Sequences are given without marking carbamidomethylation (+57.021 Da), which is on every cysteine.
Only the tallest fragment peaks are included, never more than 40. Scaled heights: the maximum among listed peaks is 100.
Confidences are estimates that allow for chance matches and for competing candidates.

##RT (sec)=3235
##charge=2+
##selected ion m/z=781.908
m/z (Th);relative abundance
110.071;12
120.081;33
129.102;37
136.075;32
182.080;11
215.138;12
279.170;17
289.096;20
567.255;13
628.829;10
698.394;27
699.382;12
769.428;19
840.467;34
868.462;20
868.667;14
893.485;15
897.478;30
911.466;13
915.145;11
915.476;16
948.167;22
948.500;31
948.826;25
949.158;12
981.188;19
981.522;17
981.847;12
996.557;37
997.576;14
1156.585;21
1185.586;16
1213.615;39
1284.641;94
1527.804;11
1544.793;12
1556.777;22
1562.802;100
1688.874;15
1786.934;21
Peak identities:
m/z 279.170: y2
m/z 567.255: y5
m/z 698.394: b7
m/z 769.428: b8
m/z 840.467: b9
m/z 897.478: b10
m/z 996.557: b11
m/z 1156.585: b12
m/z 1213.615: b13
m/z 1284.641: b14
m/z 699.382: b15(2+)
m/z 129.102: a2
m/z 1562.802: prec
m/z 289.096: int CGA
m/z 120.081: F immonium
Assignment: VGRNSAIAAGVCGALF [secure, 99%]
Mods: only the fixed ones; Chemical formula: C67H111N21O20S; Intensity explained: 56%; Bond coverage: 9 of 15; Source protein: Mitochondrial import receptor subunit TOM20 homolog (Tomm20, Q9DCC8); Neutral mass: 1561.801 Da

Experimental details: The material is from Mus musculus. Conditions of this sample: extract: 80% acetonitrile supernatant, HLB solid phase extraction, reduced and alkylated peptides. Note that the peptides were measured with no protease digestion. Source instrument: Q Exactive.